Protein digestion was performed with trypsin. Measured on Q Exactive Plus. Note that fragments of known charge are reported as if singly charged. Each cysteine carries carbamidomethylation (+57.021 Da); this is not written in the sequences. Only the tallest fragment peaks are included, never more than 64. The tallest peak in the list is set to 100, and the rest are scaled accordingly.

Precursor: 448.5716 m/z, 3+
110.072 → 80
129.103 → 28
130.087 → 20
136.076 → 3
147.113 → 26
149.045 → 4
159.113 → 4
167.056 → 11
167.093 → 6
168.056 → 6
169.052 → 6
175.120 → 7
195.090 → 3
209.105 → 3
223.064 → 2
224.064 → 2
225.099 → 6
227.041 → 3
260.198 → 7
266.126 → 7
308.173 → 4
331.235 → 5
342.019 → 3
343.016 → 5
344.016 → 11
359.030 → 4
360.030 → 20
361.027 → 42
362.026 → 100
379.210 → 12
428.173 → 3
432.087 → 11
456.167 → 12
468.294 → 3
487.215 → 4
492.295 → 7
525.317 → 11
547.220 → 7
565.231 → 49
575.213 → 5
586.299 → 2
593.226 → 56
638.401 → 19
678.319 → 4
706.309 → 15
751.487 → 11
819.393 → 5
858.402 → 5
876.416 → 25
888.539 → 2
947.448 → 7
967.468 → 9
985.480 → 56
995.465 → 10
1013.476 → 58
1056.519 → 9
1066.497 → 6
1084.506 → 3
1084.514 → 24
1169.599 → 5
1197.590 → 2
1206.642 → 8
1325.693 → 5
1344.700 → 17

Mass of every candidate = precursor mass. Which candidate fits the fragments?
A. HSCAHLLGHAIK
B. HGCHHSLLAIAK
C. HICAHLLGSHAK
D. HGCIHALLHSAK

Answer: A, HSCAHLLGHAIK.

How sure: confident, 99%
Peak assignments: {"y1": 147.113, "y2": 260.198, "y3": 331.235, "y4": 468.294, "y5": 525.317, "y6": 638.401, "y7": 751.487, "y8": 888.539, "y11": 1206.642, "b2": 225.099, "b4": 456.167, "b5": 593.226, "b6": 706.309, "b7": 819.393, "b8": 876.416, "b9": 1013.476, "b10": 1084.514, "b11": 1197.590, "y1-H2O": 129.103, "y1-NH3": 130.087, "b5-H2O": 575.213, "b8-H2O": 858.402, "b9-H2O": 995.465, "b10-H2O": 1066.497, "a4": 428.173, "a5": 565.231, "a6": 678.319, "a9": 985.480, "a10": 1056.519, "a11": 1169.599, "internal GH-CO": 167.093, "internal GH": 195.090, "internal AH": 209.105, "internal GHA": 266.126, "internal LGH": 308.173, "internal LGHA": 379.210, "immonium H": 110.072}